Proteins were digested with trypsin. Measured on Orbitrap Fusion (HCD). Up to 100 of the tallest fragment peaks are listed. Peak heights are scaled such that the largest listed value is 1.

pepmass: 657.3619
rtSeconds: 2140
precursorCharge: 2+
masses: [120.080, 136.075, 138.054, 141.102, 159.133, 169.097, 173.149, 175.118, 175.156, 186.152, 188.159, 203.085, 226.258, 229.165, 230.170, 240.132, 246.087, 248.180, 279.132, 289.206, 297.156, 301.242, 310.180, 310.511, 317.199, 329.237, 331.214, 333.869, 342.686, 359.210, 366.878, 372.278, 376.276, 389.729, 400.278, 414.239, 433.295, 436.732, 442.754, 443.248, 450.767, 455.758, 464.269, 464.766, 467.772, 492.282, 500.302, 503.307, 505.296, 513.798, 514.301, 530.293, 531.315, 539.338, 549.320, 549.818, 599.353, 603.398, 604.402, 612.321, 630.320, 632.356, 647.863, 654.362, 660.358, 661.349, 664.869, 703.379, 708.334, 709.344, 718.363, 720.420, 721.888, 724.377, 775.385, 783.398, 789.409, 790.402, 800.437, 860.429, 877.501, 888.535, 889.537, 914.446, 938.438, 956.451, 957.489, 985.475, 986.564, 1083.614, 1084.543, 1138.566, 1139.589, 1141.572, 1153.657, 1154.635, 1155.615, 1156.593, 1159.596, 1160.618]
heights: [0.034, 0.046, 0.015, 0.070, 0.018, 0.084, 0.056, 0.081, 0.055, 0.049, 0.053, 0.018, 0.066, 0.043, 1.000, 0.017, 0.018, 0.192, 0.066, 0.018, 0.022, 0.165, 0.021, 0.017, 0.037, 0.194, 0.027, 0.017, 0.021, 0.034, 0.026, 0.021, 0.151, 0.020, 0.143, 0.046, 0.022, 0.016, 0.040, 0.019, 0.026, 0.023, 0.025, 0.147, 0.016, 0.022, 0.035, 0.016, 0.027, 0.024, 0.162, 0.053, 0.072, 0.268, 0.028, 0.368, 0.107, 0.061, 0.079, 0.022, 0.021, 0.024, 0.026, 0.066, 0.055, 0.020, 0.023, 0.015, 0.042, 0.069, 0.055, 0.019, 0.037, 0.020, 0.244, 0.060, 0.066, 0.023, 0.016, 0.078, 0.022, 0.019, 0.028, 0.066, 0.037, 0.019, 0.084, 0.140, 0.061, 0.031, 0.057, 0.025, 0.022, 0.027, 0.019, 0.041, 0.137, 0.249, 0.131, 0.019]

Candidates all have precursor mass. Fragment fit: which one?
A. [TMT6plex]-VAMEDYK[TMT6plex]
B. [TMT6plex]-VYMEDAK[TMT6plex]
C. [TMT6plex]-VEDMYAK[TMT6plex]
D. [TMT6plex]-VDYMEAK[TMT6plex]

Answer: A

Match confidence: 99%
Ions assigned:
230.170  intact tag
539.338  y(2)
775.385  b(5)
329.237  b(1)
301.242  a(1)
376.276  y(1)
400.278  b(2)
985.475  y(6)
531.315  b(3)
654.362  y(3)
914.446  y(5)
783.398  y(4)
660.358  b(4)
136.075  immonium Y
938.438  b(6)
372.278  a(2)